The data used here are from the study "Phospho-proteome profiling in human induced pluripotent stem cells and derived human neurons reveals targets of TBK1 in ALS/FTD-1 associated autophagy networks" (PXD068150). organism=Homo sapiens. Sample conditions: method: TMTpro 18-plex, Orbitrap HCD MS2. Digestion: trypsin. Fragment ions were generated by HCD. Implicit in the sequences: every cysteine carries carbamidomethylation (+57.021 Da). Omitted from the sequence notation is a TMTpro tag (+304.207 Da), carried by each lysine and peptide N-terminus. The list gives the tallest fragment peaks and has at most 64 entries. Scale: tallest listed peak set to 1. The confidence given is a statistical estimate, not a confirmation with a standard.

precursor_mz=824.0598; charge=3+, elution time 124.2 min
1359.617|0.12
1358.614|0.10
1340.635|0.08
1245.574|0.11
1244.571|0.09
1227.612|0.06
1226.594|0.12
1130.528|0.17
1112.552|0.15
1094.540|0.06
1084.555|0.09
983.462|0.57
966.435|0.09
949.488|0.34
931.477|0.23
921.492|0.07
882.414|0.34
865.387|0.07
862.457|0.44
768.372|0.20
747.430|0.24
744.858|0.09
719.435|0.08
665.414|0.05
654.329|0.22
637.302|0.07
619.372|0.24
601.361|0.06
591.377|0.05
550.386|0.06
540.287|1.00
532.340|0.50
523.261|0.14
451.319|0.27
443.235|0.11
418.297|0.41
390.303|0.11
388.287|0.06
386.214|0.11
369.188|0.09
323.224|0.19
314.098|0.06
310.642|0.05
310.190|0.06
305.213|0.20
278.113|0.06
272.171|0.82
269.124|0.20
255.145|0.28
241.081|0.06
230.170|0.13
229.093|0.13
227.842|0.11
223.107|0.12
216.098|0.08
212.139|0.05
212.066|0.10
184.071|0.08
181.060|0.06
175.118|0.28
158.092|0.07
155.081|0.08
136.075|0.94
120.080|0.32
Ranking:
  LNSQDSYNNFTNNNPGNPR (near certain)
Modified residues: only the fixed ones; Formula: C97[13C]7H157N31[15N]2O37; Bond coverage: 18 of 18; From protein: BCAS3 microtubule associated cell migration factor (BCAS3, Q9H6U6)
Fragment annotation: 120.08 immonium F, 136.08 immonium Y, 155.08 internal PG, 158.09 y1-NH3, 175.12 y1, 216.10 internal SQ, 229.09 internal NN, 255.15 y2-NH3, 269.12 internal NPG, 272.17 y2, 278.11 internal YN, 305.21 cleaved tag, 369.19 y3-NH3, 386.21 y3, 390.30 a1, 418.30 b1, 443.24 y4, 523.26 y5-NH3, 532.34 b2, 540.29 y5, 591.38 a3, 601.36 b3-H2O, 619.37 b3, 637.30 y6-NH3, 654.33 y6, 719.44 a4, 747.43 b4, 768.37 y7, 862.46 b5, 865.39 y8-NH3, 882.41 y8, 921.49 a6, 931.48 b6-H2O, 949.49 b6, 966.44 y9-NH3, 983.46 y9, 1084.56 a7, 1094.54 b7-H2O, 1112.55 b7, 1130.53 y10, 1226.59 b8, 1244.57 y11, 1245.57 y11+i, 1340.64 b9, 1358.61 y12, 1359.62 y12+i